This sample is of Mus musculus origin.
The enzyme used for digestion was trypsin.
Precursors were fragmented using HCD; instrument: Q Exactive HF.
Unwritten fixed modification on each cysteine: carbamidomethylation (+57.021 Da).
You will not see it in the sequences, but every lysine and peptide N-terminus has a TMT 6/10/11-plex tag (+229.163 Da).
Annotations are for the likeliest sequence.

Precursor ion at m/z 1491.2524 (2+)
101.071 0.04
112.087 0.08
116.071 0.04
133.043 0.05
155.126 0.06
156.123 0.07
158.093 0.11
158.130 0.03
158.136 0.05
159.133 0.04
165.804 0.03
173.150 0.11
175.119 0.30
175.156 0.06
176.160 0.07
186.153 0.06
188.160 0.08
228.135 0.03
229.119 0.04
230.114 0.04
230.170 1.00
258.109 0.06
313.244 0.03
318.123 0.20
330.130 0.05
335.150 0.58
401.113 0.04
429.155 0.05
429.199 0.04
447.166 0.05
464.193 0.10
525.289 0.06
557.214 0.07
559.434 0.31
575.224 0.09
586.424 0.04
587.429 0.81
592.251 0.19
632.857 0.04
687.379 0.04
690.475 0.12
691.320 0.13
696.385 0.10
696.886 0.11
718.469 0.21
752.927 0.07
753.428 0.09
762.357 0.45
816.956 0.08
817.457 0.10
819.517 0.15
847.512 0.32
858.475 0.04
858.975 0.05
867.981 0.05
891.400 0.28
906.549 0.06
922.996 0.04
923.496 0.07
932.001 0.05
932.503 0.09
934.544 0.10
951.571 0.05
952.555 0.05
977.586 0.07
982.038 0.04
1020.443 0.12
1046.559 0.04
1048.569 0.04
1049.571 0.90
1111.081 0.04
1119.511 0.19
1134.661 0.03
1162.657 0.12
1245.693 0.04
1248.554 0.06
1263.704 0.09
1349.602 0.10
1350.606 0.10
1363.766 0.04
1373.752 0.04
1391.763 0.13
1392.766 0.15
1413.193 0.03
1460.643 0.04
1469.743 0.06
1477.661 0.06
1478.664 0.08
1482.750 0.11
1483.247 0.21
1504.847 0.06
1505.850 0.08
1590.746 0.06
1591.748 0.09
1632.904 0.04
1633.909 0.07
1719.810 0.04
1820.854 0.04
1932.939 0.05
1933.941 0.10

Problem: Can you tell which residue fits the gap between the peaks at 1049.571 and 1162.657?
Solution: The interval measures 113.086 and matches leucine or isoleucine (L/I), residue mass 113.084.

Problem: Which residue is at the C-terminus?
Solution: R = arginine.

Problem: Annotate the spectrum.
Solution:
101.071: immonium Q
112.087: immonium R-NH3
133.043: immonium C(cam)
158.093: y1-NH3
175.119: y1
228.135: internal VQ
229.119: internal DL
230.114: internal TQ
230.170: intact tag
258.109: internal QE
318.123: y2-NH3
330.130: internal EEA
335.150: y2
429.199: internal VEEA
447.166: y3-NH3
464.193: y3
559.434: a1
575.224: y4-NH3
587.429: b1
592.251: y4
690.475: a2
691.320: y5
718.469: b2
762.357: y6
816.956: b10²⁺
817.457: b10²⁺ isotope
819.517: a3
847.512: b3
858.475: b11-H2O²⁺
858.975: b11-H2O²⁺ isotope
891.400: y7
906.549: a4
922.996: b12-H2O²⁺
923.496: b12-NH3²⁺
932.001: b12²⁺
932.503: b12²⁺ isotope
934.544: b4
1020.443: y8
1049.571: b5
1119.511: y9
1134.661: a6
1162.657: b6
1245.693: b7-H2O
1248.554: y10
1263.704: b7
1349.602: y11
1350.606: y11 isotope
1363.766: a8
1373.752: b8-H2O
1391.763: b8
1392.766: b8 isotope
1460.643: y12-NH3
1477.661: y12
1478.664: y12 isotope
1482.750: parent-NH3²⁺
1483.247: parent-NH3²⁺ isotope
1504.847: b9
1505.850: b9 isotope
1590.746: y13
1591.748: y13 isotope
1632.904: b10
1633.909: b10 isotope
1932.939: y16
1933.941: y16 isotope

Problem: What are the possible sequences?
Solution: KMESDLTQLQTEVEEAVQECR
Estimated confidence: secure

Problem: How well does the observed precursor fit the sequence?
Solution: The error is +0.5 ppm, given a calculated m/z of 1491.2516.

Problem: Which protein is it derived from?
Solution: Myosin-6 (Myh6, Q02566), residues 1731 to 1751.